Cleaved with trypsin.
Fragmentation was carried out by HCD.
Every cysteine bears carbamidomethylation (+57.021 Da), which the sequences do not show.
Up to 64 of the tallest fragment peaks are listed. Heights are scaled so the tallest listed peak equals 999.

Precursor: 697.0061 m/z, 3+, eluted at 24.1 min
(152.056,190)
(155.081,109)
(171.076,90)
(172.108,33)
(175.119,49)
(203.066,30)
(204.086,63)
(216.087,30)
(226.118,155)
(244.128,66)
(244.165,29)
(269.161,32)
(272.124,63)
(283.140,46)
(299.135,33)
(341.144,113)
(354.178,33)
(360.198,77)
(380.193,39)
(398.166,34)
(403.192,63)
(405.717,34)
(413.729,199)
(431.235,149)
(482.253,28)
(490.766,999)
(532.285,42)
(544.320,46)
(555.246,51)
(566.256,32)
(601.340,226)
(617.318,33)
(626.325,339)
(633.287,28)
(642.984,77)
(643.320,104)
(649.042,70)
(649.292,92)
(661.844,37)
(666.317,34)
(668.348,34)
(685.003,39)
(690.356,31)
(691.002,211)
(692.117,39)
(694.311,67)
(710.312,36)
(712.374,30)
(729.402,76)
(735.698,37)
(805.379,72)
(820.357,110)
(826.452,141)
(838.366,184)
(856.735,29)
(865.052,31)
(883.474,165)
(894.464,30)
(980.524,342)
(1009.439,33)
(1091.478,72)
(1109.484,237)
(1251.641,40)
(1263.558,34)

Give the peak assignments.
int(PG) 155.081, y1 175.119, int(PQ) 226.118, int(GPQ) 283.140, b4 299.135, int(PGAD) 341.144, y3 360.198, int(PGPQ) 380.193, int(PGADG) 398.166, y8++ 413.729, y4 431.235, y10-NH3++ 482.253, y10++ 490.766, y11-H2O++ 532.285, y5 544.320, y6 601.340, y14++ 661.844, y15++ 690.356, parent-H2O+++ 691.002, b9 710.312, y7-NH3 712.374, y7 729.402, y8 826.452, y9 883.474, y10 980.524, b14-H2O 1091.478, b14 1109.484, b16 1263.558

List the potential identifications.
{"GSPGADGPAGSPGTPGPQGIAGQR": "99%"}

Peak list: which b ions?
b4, b9, b14 and b16.

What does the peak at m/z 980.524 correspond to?
That's y10 at m/z 980.524, in other words the last 10 residues (PGPQGIAGQR), charge 1+.

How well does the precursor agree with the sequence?
The m/z calculates to 697.0068, so the error is -0.9 ppm.